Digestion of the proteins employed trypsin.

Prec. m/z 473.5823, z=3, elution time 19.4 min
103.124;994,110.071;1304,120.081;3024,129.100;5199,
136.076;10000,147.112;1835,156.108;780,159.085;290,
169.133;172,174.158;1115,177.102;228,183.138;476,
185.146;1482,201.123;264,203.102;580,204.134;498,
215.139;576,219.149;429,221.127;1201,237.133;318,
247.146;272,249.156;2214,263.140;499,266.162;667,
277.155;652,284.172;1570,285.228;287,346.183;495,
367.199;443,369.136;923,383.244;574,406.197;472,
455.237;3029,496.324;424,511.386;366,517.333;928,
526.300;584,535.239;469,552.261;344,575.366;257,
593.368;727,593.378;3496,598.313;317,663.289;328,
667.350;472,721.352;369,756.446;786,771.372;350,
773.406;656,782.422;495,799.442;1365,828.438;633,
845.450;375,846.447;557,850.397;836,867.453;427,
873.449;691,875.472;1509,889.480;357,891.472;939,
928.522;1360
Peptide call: YLEEQYPLVHK (99%)
Modifications: none; Elemental formula: C67H99N15O19; Error: +0.6 ppm; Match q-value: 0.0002; Stretches of unproven order: Y1-L2
Identified fragments:
* 110.071 = imm. H
* 136.076 = imm. Y
* 147.112 = y1
* 266.162 = y2-H2O
* 277.155 = b2
* 284.172 = y2
* 383.244 = y3
* 406.197 = b3
* 496.324 = y4
* 535.239 = b4
* 593.378 = y5
* 756.446 = y6